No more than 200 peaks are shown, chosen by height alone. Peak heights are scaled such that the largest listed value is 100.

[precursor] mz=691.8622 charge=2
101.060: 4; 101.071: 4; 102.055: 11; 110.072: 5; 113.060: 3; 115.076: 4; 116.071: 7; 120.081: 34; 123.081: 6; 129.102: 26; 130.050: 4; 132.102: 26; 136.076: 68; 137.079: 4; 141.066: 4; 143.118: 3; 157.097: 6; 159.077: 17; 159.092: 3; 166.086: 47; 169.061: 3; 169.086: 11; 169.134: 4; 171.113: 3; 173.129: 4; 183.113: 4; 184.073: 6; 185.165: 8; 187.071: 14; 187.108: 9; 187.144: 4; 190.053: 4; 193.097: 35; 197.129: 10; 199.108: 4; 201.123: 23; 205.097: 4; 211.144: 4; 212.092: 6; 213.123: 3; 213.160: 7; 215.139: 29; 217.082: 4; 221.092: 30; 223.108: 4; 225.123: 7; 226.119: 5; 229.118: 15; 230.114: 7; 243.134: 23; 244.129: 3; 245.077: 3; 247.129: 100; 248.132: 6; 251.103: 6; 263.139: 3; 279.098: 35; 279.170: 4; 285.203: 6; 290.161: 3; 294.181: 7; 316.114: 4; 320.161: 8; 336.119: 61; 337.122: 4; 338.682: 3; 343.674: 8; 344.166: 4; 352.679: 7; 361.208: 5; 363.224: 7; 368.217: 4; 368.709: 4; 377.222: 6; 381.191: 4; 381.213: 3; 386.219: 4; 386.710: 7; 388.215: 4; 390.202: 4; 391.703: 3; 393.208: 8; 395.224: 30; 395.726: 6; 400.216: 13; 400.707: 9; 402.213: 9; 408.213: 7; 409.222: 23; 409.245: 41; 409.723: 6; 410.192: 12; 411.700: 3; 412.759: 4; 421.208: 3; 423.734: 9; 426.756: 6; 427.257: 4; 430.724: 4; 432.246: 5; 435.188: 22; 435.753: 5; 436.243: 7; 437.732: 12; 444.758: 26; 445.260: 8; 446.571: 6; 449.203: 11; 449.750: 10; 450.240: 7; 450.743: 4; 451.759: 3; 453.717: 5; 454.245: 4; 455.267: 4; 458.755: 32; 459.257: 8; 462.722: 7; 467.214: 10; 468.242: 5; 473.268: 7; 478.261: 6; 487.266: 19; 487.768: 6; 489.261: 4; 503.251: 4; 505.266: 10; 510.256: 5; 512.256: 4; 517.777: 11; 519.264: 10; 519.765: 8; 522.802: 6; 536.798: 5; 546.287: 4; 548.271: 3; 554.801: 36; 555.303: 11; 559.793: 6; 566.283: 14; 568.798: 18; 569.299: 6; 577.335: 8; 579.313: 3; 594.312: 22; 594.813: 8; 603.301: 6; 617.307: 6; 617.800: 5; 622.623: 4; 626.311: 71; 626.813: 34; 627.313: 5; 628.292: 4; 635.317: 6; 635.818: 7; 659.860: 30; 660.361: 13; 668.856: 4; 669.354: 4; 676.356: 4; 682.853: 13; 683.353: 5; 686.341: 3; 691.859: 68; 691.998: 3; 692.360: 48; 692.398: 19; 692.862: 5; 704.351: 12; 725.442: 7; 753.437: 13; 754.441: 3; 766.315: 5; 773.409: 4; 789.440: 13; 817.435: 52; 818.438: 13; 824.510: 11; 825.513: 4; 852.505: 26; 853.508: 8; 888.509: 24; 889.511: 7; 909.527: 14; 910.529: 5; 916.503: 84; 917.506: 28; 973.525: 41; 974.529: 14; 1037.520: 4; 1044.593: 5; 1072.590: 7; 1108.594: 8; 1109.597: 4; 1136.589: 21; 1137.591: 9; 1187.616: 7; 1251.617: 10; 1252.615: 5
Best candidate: RKGM(ox)NTLVGYDL
Probability: 0.99
Alternative assignments: none
Chemical formula: C59H99N17O19S
Theoretical neutral mass: 1381.7024 Da
Mass error: +5.4 ppm
Explained intensity: 63%
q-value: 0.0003
Observed mass: 1381.710 Da
Stretches of unproven order: R1-K2, G3-M4
Ion assignments: 129.102 [VG-CO internal], 132.102 [y(1)], 136.076 [Y immonium], 137.079 [Y immonium isotope], 157.097 [VG internal], 185.165 [LV-CO internal], 187.144 [TL-CO internal], 193.097 [GY-CO internal], 197.129 [TL-H2O internal], 213.160 [LV internal], 215.139 [TL internal], 221.092 [GY internal], 229.118 [y(2)-H2O], 247.129 [y(2)], 248.132 [y(2) isotope], 251.103 [YD-CO internal], 279.098 [YD internal], 285.203 [b(2)], 320.161 [VGY internal], 336.119 [GYD internal], 337.122 [GYD internal isotope], 343.674 [b(6)-H2O++], 344.166 [b(6)-NH3++], 352.679 [b(6)++], 400.216 [b(7)-H2O++], 400.707 [b(7)-NH3++], 409.222 [b(7)++], 409.723 [b(7)++ isotope], 410.192 [y(3)], 435.188 [VGYD internal], 449.203 [y(4)-H2O], 449.750 [b(8)-H2O++], 450.240 [b(8)-NH3++], 450.743 [b(8)-NH3++ isotope], 458.755 [b(8)++], 459.257 [b(8)++ isotope], 467.214 [y(4)], 478.261 [b(9)-H2O++], 487.266 [b(9)++], 487.768 [b(9)++ isotope], 489.261 [b(4)], 548.271 [y(5)-H2O], 559.793 [b(10)-H2O++], 566.283 [y(5)], 568.798 [b(10)++], 569.299 [b(10)++ isotope], 603.301 [b(5)], 617.307 [b(11)-H2O++], 617.800 [b(11)-NH3++], 626.311 [b(11)++], 626.813 [b(11)++ isotope], 627.313 [b(11)++ 2nd isotope], 659.860 [parent-CH4SO++], 660.361 [parent-CH4SO++ isotope], 676.356 [a(6)], 682.853 [parent-H2O++], 683.353 [parent-H2O++ isotope], 686.341 [b(6)-H2O], 691.859 [parent++], 692.360 [parent++ isotope], 692.862 [parent++ 2nd isotope], 704.351 [b(6)], 753.437 [b(7)-CH4SO], 754.441 [b(7)-CH4SO isotope], 789.440 [a(7)], 817.435 [b(7)], 818.438 [b(7) isotope], 852.505 [b(8)-CH4SO], 853.508 [b(8)-CH4SO isotope], 888.509 [a(8)], 889.511 [a(8) isotope], 909.527 [b(9)-CH4SO], 910.529 [b(9)-CH4SO isotope], 916.503 [b(8)], 917.506 [b(8) isotope], 973.525 [b(9)], 974.529 [b(9) isotope], 1072.590 [b(10)-CH4SO], 1108.594 [a(10)], 1109.597 [a(10) isotope], 1136.589 [b(10)], 1137.591 [b(10) isotope], 1187.616 [b(11)-CH4SO], 1251.617 [b(11)], 1252.615 [b(11) isotope]

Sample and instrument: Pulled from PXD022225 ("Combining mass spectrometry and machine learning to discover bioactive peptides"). Taxon: Mus musculus. Recorded for this sample: material: brain; strain: C57BL/KS; genotype: Lepr db/+; health: lean control; time: age 15 weeks. No protease digestion was performed before the peptides were measured. Tandem mass spectra were obtained by HCD.